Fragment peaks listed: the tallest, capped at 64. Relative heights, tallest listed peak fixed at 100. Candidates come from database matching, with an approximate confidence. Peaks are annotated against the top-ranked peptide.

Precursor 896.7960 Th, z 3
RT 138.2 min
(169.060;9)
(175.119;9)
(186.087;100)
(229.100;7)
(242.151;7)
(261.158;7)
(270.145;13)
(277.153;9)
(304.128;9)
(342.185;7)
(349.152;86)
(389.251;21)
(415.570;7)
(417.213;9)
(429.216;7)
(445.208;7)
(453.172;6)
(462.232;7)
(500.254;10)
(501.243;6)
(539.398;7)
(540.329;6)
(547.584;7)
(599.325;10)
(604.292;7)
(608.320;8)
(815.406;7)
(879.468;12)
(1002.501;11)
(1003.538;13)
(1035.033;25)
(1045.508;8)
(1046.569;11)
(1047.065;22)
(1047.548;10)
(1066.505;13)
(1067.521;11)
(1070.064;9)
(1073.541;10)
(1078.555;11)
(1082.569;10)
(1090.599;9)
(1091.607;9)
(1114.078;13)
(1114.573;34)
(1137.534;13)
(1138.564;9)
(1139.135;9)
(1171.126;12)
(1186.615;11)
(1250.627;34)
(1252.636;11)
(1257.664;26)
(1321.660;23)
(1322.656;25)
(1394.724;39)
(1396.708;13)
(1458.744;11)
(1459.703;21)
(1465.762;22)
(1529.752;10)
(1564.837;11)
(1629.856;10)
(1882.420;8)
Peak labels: 175.12 [y(1)+ +R], 389.25 [y(3)+ +IT], 1066.51 [y(9)+], 1137.53 [y(10)+ +A], 1250.63 [y(11)+ +L], 1321.66 [y(12)+ +A], 1458.74 [y(13)+ +H], 1529.75 [y(14)+ +A], 1035.03 [y(19)++], 1078.56 [y(20)++ +S], 1114.08 [y(21)++ +A], 186.09 [b(2)+ +AN], 349.15 [b(3)+ +Y], 462.23 [b(4)+ +L], 1002.50 [y(9)-CH4SO+], 1073.54 [y(10)-CH4SO+], 1257.66 [y(12)-CH4SO+], 1394.72 [y(13)-CH4SO+], 1465.76 [y(14)-CH4SO+], 1564.84 [y(15)-CH4SO+], 169.06 [b(2)-NH3+], 445.21 [b(4)-NH3+], 229.10 [internal-PM], 242.15 [internal-LAG], 277.15 [internal-YL], 342.19 [internal-PML], 429.22 [internal-SPML], 1322.66 [y(12)+ iso1]
Sequences that fit:
1. ANYLASPMLVVAHALAGNM(+15.99)MIDITR (prob. 50%)
2. ANYLASPMLVVAHALAGNMM(+15.99)IDITR (prob. 50%)
Organism: Bdellovibrio bacteriovorus

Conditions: Sample details: organism: Bdellovibrio bacteriovorus; material: cells; extract: whole cell extract; method: Q Exactive, HCD, 120 min gradient. Peptides were produced with trypsin as the protease. Tandem mass spectra were obtained by HCD.